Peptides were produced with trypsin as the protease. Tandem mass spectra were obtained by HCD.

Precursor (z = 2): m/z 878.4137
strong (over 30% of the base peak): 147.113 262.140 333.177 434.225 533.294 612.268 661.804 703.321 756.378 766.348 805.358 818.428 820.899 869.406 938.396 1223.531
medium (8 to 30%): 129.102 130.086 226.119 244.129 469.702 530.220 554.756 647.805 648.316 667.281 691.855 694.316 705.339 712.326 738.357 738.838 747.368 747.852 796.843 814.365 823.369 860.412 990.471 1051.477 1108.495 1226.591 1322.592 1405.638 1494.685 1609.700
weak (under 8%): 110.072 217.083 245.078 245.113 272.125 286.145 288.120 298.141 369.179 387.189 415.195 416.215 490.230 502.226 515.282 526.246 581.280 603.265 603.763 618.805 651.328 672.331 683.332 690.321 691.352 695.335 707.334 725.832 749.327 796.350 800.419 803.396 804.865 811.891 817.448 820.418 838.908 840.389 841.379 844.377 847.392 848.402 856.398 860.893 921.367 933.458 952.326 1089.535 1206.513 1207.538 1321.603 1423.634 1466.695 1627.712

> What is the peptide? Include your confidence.
  DEERHVGDLGN[Deamidated]VTADK - 0.99

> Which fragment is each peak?
147.113 -> y1, 262.140 -> y2, 333.177 -> y3, 434.225 -> y4, 533.294 -> y5, 648.316 -> y6, 705.339 -> y7, 818.428 -> y8, 933.458 -> y9, 990.471 -> y10, 1089.535 -> y11, 1226.591 -> y12, 691.855 -> y13^2, 756.378 -> y14^2, 820.899 -> y15^2, 245.078 -> b2, 530.220 -> b4, 667.281 -> b5, 766.348 -> b6, 823.369 -> b7, 938.396 -> b8, 469.702 -> b8^2, 1051.477 -> b9, 526.246 -> b9^2, 1108.495 -> b10, 554.756 -> b10^2, 1223.531 -> b11, 612.268 -> b11^2, 1322.592 -> b12, 661.804 -> b12^2, 1423.634 -> b13, 712.326 -> b13^2, 1494.685 -> b14, 747.852 -> b14^2, 1609.700 -> b15, 805.358 -> b15^2, 129.102 -> y1-H2O, 130.086 -> y1-NH3, 244.129 -> y2-H2O, 245.113 -> y2-NH3, 416.215 -> y4-H2O, 515.282 -> y5-H2O, 800.419 -> y8-H2O, 683.332 -> y13-NH3^2, 747.368 -> y14-H2O^2, 811.891 -> y15-H2O^2, 749.327 -> b6-NH3, 921.367 -> b8-NH3, 1206.513 -> b11-NH3, 603.265 -> b11-H2O^2, 603.763 -> b11-NH3^2, 1405.638 -> b13-H2O, 703.321 -> b13-H2O^2, 738.838 -> b14-H2O^2, 796.350 -> b15-H2O^2, 796.843 -> b15-NH3^2, 217.083 -> a2, 502.226 -> a4, 738.357 -> a6, 1466.695 -> a14, 869.406 -> p-H2O^2, 272.125 -> internal VGD, 288.120 -> internal TAD, 387.189 -> internal N[Deamidated]VTA, 415.195 -> internal EER, 110.072 -> imm H

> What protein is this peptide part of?
Superoxide dismutase [Cu-Zn] (SOD1, P00441), residues 77 to 92.

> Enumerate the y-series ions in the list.
y1, y2, y3, y4, y5, y6, y7, y8, y9, y10, y11, y12, y13, y14 and y15.

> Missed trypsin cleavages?
1 missed: after R4.